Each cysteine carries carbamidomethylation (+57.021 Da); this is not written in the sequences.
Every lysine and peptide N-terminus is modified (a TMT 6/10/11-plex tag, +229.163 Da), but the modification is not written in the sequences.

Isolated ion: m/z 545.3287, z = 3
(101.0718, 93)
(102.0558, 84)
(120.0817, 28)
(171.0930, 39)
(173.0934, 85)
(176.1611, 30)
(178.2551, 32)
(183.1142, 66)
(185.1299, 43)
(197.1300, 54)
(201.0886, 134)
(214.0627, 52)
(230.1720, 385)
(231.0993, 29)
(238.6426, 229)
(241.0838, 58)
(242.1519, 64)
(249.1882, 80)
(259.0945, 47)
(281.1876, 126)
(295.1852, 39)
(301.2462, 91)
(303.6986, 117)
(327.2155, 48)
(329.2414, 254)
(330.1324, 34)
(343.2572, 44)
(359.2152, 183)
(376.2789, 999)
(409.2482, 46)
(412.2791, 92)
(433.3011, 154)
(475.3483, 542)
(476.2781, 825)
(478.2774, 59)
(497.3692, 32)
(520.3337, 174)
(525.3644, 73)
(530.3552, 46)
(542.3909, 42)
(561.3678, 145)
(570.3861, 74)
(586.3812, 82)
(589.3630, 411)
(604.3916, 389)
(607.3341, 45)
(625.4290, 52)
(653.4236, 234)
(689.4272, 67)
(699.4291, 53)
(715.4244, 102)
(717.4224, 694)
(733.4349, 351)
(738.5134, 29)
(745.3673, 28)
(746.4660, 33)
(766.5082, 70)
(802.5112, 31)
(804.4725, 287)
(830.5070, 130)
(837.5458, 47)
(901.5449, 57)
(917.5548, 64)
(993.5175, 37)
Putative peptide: VM(ox)IQIAEEVK
Conf.: 99%
Formula: C67[13C]8H130N14[15N]2O21S | Calculated mass: 1632.9526 Da | Mass error: +7.1 ppm | Backbone bonds with an ion: 9 of 9 | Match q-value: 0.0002 | Organism: Desulfitobacterium hafniense | Neutral mass: 1632.964 Da | Residues the ladder does not order: none
Peak identities: 376.28 = y1 | 476.28 = b2 | 717.42 = b4 | 475.35 = y2 | 589.36 = b3 | 604.39 = y3 | 230.17 = whole tag | 733.43 = y4 | 804.47 = y5 | 329.24 = b1 | 653.42 = b4-CH4SO | 561.37 = a3 | 201.09 = internal-AE | 830.51 = b5 | 715.42 = y4-H2O | 101.07 = imm(Q) | 412.28 = b2-CH4SO | 301.25 = a1 | 173.09 = internal-AE-CO | 102.06 = imm(E) | 586.38 = y3-H2O | 525.36 = b3-CH4SO | 766.51 = b5-CH4SO | 689.43 = a4 | 917.55 = y6 | 242.15 = internal-IQ | 241.08 = internal-EE-H2O | 901.54 = b6 | 259.09 = internal-EE | 837.55 = b6-CH4SO | 185.13 = internal-IA | 330.13 = internal-AEE | 802.51 = a5 | 231.10 = internal-EE-CO

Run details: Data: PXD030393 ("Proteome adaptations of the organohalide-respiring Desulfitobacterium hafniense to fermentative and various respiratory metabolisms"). organism=Desulfitobacterium hafniense DCB-2. Enzymatic digestion was performed using trypsin. The spectra come from Orbitrap Fusion Lumos, and fragmentation was by HCD.